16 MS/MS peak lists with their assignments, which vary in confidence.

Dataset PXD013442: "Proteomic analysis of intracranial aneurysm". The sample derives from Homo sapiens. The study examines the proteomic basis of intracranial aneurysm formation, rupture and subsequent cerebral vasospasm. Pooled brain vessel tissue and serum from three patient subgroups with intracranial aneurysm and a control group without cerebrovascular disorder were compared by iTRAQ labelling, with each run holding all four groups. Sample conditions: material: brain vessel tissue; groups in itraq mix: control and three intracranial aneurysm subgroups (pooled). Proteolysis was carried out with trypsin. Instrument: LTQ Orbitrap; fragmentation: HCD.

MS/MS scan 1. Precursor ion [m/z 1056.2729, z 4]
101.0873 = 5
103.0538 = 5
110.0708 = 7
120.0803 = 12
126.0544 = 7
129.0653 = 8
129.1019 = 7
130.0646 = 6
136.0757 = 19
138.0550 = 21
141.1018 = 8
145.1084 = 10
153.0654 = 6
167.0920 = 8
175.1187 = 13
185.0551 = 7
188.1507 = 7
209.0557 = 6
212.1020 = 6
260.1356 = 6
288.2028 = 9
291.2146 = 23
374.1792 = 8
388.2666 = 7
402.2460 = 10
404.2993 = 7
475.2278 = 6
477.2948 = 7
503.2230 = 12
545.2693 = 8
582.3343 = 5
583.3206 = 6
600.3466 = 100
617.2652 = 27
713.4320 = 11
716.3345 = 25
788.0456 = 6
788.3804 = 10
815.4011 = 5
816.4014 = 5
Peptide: unidentified

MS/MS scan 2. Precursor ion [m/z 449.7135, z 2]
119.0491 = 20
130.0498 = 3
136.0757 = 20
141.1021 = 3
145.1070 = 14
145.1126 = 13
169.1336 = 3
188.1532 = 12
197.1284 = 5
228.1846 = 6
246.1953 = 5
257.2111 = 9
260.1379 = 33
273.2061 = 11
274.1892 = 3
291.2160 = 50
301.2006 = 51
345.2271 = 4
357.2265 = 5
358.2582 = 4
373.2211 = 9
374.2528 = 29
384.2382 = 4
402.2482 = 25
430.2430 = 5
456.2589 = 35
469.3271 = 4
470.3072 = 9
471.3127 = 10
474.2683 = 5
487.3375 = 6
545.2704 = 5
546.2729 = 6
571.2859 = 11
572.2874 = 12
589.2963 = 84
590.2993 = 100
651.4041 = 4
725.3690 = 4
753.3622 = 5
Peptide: (ac)-MHSAGTPR
Chance of being right: 0.50
Not ruled out: something else, 0.50
Annotation: 373.22 -> y3, 430.24 -> y4, 571.29 -> y6-17, 725.37 -> y7

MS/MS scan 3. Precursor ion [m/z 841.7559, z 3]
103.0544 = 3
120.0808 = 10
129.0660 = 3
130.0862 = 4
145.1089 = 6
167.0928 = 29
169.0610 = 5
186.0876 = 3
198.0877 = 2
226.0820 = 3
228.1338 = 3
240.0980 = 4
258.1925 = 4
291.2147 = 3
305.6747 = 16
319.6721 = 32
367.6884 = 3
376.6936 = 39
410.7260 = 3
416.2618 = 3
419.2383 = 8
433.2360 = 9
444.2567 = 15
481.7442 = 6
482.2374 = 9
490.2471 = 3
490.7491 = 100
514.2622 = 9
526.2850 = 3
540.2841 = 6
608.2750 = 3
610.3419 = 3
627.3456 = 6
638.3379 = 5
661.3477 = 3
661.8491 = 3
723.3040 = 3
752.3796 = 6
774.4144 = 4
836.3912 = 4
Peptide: (itraq4)-SFFPELYFNVDNGYLEGLVR
Chance of being right: 0.40
Not ruled out: (itraq4)-GPDGRFVM(ox)DPAEMEPSLK(itraq4)SR, 0.05; something else, 0.55
Annotation for the leading candidate: 120.08 -> F immonium, 145.11 -> intact tag, 526.29 -> b3, 752.38 -> b5

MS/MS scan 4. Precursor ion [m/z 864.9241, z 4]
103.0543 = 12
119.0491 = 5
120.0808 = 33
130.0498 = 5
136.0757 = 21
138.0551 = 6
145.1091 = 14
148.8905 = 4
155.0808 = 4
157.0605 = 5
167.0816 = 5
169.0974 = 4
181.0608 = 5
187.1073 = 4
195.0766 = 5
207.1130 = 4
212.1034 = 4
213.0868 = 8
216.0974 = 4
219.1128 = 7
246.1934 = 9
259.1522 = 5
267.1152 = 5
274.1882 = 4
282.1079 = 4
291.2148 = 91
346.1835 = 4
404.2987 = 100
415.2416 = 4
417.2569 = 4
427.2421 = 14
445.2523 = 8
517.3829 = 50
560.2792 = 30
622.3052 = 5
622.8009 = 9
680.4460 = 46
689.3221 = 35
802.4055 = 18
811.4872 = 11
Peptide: no peptide assigned

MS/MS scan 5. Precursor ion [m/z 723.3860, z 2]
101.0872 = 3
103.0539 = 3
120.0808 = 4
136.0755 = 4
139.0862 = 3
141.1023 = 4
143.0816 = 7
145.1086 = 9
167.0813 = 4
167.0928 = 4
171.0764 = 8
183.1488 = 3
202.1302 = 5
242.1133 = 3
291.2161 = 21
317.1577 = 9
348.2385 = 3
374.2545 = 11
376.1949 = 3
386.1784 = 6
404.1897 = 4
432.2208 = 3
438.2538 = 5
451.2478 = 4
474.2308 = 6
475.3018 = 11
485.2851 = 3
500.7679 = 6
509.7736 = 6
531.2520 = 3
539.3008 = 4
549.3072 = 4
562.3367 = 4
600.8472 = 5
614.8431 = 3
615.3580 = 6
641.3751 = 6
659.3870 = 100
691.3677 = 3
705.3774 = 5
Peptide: no confident match

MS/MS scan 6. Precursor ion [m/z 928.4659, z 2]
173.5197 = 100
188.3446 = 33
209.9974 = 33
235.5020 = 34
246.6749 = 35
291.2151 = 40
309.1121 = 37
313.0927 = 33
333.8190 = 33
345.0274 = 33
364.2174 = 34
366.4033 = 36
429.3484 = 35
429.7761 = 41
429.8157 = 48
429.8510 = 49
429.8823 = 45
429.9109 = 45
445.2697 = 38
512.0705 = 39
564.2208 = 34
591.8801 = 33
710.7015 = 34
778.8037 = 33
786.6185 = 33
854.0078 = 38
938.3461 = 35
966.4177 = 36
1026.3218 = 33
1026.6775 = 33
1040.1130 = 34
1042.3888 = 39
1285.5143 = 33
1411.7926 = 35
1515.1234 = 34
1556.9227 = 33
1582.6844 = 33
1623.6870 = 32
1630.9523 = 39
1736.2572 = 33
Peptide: no reliable match

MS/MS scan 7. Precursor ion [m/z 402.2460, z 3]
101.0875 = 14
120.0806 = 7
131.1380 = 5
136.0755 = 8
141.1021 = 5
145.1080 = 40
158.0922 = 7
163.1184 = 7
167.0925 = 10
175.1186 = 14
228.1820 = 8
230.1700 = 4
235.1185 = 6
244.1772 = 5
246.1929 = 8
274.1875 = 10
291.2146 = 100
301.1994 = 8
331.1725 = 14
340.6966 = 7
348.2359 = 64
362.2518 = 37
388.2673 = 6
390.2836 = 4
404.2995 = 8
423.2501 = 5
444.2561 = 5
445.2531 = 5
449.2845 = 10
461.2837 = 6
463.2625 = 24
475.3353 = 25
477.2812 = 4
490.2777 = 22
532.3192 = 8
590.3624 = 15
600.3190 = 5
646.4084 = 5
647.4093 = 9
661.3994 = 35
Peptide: none found

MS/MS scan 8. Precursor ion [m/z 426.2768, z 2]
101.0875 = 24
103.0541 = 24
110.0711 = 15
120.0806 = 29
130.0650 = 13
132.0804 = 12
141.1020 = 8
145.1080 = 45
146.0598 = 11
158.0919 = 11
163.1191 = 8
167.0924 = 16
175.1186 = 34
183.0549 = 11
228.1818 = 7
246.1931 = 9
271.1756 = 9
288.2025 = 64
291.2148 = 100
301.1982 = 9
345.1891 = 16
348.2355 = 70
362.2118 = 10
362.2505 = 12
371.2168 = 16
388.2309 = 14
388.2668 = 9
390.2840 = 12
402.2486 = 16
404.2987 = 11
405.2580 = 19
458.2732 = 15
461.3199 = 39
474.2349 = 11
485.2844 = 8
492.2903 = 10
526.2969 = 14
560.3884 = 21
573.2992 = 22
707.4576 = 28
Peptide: unidentified

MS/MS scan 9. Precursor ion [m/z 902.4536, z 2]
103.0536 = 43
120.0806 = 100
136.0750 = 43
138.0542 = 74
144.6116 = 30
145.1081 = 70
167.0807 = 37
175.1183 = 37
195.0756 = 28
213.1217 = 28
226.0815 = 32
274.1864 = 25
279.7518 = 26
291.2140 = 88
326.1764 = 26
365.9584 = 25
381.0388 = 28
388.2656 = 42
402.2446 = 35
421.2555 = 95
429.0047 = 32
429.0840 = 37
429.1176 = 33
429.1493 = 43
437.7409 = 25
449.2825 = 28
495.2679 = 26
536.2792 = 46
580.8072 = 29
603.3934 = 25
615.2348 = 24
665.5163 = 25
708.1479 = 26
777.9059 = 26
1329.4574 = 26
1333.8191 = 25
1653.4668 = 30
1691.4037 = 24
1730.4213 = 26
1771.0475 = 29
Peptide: (itraq4)-LYGPSSVSFADDFVR
Chance of being right: 0.65
Not ruled out: something else, 0.35
Annotation: 120.08 -> F immonium, 136.08 -> Y immonium, 145.11 -> intact tag, 175.12 -> y1, 274.19 -> y2, 421.26 -> b2, 536.28 -> y4

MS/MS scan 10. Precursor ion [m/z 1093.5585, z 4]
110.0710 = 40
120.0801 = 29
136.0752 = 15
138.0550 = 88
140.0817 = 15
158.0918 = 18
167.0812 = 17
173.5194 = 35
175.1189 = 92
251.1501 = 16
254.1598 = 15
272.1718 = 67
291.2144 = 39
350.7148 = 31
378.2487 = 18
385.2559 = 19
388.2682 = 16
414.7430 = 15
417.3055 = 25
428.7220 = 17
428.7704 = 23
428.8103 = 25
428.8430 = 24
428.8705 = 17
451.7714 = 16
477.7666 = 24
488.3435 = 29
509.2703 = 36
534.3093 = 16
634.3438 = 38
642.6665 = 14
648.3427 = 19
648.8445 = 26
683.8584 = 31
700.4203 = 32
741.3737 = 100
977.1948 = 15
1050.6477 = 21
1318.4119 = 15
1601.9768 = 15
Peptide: no reliable match

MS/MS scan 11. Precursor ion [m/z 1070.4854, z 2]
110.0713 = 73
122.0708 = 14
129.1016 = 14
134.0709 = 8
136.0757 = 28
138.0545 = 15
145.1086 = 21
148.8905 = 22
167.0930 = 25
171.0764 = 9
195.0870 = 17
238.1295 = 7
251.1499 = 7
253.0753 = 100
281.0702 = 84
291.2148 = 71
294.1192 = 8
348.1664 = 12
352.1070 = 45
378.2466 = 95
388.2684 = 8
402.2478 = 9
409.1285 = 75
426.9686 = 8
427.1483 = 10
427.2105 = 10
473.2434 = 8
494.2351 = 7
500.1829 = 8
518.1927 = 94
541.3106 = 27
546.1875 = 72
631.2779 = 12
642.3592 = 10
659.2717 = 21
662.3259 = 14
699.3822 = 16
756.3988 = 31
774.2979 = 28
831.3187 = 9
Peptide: no reliable match

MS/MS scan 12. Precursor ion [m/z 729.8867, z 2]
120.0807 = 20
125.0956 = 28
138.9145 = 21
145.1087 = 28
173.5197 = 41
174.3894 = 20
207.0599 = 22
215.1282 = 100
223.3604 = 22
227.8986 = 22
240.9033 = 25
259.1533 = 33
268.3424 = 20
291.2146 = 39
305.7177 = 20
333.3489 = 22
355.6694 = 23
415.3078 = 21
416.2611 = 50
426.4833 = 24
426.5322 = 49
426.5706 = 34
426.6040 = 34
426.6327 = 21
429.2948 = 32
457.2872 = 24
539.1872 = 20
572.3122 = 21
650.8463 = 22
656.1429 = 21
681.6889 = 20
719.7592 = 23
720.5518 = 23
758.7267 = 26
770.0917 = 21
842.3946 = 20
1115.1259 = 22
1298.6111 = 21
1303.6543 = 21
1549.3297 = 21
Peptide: none found

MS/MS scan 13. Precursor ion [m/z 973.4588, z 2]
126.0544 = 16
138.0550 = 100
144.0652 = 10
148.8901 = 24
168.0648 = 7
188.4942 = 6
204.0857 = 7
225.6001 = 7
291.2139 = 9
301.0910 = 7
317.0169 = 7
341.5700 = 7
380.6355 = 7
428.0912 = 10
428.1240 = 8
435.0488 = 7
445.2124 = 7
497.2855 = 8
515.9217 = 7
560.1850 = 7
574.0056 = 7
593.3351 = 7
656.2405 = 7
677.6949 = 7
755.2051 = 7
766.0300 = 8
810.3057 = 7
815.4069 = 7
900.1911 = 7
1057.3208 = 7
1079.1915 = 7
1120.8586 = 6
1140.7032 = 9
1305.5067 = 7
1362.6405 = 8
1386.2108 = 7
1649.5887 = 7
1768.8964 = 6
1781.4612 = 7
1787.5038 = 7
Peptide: no reliable match

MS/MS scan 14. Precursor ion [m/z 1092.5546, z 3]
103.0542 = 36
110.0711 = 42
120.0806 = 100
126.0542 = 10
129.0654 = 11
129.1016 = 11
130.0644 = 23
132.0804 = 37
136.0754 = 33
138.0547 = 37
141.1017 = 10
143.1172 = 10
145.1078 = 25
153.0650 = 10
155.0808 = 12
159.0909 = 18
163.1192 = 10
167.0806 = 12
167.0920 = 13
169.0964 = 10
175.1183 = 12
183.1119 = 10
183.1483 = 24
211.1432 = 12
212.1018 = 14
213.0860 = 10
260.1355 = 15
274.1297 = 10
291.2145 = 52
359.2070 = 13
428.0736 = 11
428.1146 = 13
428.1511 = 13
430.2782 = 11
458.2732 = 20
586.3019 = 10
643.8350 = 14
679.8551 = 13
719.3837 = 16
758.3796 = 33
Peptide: unknown

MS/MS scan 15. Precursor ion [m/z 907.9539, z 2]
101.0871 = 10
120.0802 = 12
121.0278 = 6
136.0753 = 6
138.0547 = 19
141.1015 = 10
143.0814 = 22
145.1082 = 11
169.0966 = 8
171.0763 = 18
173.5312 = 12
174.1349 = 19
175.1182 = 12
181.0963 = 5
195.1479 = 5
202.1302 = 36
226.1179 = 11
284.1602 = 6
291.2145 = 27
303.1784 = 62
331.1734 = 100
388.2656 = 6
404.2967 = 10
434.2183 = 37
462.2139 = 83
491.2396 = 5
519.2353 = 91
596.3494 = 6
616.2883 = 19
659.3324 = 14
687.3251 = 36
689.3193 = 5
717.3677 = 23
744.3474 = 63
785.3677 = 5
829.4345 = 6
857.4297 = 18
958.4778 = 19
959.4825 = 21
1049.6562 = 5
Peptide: no reliable match

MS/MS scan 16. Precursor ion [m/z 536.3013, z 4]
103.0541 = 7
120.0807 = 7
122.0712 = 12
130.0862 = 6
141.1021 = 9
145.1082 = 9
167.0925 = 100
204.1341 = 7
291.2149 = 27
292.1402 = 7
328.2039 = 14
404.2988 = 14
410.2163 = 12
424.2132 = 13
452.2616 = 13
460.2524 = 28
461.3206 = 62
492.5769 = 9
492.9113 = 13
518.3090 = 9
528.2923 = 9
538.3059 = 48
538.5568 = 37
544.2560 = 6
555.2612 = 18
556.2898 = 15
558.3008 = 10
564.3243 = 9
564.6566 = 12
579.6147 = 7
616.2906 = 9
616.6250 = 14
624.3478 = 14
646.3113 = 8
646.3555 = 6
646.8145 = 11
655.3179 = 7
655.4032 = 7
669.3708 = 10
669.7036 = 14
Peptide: no reliable match